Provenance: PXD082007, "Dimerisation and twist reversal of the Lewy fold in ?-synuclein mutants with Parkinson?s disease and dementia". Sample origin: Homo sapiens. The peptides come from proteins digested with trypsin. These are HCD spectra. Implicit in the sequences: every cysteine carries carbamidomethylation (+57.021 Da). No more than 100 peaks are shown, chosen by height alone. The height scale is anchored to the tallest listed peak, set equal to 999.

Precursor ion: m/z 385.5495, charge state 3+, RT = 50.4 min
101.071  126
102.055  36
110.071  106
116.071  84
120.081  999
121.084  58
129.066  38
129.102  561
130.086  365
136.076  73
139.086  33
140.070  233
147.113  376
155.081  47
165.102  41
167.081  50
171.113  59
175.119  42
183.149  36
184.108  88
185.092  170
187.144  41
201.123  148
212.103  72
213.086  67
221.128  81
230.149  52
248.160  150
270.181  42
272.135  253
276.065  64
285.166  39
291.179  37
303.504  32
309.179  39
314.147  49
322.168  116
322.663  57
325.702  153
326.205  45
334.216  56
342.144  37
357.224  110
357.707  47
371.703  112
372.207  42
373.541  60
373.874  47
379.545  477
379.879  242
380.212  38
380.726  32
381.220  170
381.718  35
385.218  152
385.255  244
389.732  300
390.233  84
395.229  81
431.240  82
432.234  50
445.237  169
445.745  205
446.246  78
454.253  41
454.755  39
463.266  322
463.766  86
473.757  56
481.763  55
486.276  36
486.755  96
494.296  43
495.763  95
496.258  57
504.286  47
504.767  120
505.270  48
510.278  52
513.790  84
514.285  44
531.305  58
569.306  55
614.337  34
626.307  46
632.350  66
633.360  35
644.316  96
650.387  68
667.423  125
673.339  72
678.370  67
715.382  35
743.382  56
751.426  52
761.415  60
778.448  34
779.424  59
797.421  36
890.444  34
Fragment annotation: 147.11 y1, 248.16 y2, 395.23 y3, 494.30 y4, 325.70 y5^2, 389.73 y6^2, 463.27 y7^2, 309.18 y7^3, 513.79 y8^2, 504.77 b8^2, 129.10 y1-H2O, 130.09 y1-NH3, 230.15 y2-H2O, 116.07 y2-NH3^2, 380.73 y6-H2O^2, 381.22 y6-NH3^2, 212.10 b2-H2O, 213.09 b2-NH3, 644.32 b5-NH3, 322.17 b5-H2O^2, 322.66 b5-NH3^2, 743.38 b6-NH3, 371.70 b6-H2O^2, 890.44 b7-NH3, 445.24 b7-H2O^2, 495.76 b8-H2O^2, 496.26 b8-NH3^2, 101.07 a1, 379.55 precursor-H2O^3, 285.17 int QR, 432.23 int FQR, 531.31 int FQRV, 120.08 imm F, 121.08 imm F isotope, 326.21 y5^2 isotope, 372.21 b6-H2O^2 isotope, 379.88 precursor-H2O^3 isotope, 380.21 precursor-H2O^3 2nd isotope, 381.72 y6-NH3^2 isotope, 390.23 y6^2 isotope, 463.77 y7^2 isotope, 505.27 b8^2 isotope
Candidate: QTFQRVFTK [99%]
Chemical formula: C53H83N15O14
Backbone bonds with an ion: 8 of 8
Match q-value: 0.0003
Precursor neutral mass: 1153.627 Da
Stretches of unproven order: none